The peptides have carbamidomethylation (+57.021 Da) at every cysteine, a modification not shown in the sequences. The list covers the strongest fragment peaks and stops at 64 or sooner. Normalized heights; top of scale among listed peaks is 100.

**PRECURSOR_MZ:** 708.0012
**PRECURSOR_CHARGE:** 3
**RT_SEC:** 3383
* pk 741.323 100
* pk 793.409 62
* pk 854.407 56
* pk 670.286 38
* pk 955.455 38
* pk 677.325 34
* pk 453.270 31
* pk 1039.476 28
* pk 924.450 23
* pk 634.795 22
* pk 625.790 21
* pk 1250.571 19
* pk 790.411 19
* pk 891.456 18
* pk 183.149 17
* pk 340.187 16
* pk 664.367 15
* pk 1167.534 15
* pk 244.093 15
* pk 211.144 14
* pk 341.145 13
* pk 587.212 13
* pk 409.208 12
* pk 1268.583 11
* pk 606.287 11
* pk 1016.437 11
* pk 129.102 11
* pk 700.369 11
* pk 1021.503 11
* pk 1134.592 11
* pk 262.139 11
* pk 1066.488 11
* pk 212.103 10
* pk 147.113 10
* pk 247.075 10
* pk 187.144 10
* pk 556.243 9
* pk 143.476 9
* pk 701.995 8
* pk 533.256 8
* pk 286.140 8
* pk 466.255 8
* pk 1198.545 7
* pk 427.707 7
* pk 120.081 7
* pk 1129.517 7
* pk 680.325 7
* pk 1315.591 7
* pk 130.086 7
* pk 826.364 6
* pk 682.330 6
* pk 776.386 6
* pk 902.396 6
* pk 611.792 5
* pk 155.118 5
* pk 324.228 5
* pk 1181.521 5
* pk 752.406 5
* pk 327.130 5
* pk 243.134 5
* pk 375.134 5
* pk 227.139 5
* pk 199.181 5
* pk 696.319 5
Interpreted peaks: 147.113 -> y1; 262.139 -> y2; 409.208 -> y3; 556.243 -> y4; 670.286 -> y5; 741.323 -> y6; 854.407 -> y7; 427.707 -> y7^2; 955.455 -> y8; 1198.545 -> y10; 211.144 -> b2; 324.228 -> b3; 453.270 -> b4; 664.367 -> b6; 793.409 -> b7; 924.450 -> b8; 1039.476 -> b9; 1167.534 -> b10; 1268.583 -> b11; 129.102 -> y1-18; 130.086 -> y1-17; 606.287 -> y5-64; 327.130 -> y5-17^2; 677.325 -> y6-64; 790.411 -> y7-64; 891.456 -> y8-64; 1066.488 -> y9-17; 533.256 -> y9-18^2; 1181.521 -> y10-17; 826.364 -> y14-18^2; 776.386 -> b7-17; 1250.571 -> b11-18; 183.149 -> a2; 701.995 -> p-18^3; 212.103 -> int PN; 243.134 -> int IE; 244.093 -> int NE; 247.075 -> int MD; 340.187 -> int PIE; 341.145 -> int EPN; 375.134 -> int NEM; 587.212 -> int PNEMD; 680.325 -> int PIEPNE; 120.081 -> imm(F)
Candidates:
  LPIEPNEMDQTLANM[+15.9949]FDK, 0.95
Mods: oxidation on M15 | Chemical formula: C91H144N22O32S2 | Share of listed intensity explained: 82% | Measured neutral mass: 2120.982 Da | Order not shown by the fragments: L1-P2, P5-N6

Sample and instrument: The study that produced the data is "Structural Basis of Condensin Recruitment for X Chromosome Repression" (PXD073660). The analysed material came from Caenorhabditis elegans. Conditions of this sample: treatment: BS3 cross-linking; dose: 0.5 mM BS3; extract: in-gel trypsin digest of cross-linked bands. The enzyme used for digestion was trypsin. These spectra were measured on Orbitrap Ascend.